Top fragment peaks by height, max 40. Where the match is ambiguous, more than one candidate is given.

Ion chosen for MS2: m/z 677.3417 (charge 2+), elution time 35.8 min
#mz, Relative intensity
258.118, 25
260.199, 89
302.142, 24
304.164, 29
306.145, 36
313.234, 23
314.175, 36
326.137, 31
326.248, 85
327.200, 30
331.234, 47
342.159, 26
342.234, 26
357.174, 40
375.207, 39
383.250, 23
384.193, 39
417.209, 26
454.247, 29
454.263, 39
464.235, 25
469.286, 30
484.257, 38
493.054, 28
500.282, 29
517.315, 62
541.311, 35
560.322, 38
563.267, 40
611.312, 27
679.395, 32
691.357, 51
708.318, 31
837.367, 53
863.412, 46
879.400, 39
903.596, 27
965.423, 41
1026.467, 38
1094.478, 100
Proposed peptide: FASMRDEWAIK
Estimated confidence: 98%
Alternative assignments: nothing close
Error: +10.4 ppm
Observed mass: 1352.669 Da
Residues whose order the peaks leave open: F1-S3, M4-D6, I10-K11
Fragment matches: 260.199 y2 | 306.145 b3 | 331.234 y3 | 500.282 y4-NH3 | 517.315 y4 | 708.318 b6 | 837.367 b7 | 1094.478 b9

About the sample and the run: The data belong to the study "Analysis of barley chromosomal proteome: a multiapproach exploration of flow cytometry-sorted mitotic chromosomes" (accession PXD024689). The sample derives from Hordeum vulgare. Digestion of the proteins employed trypsin. Acquisition instrument: maXis.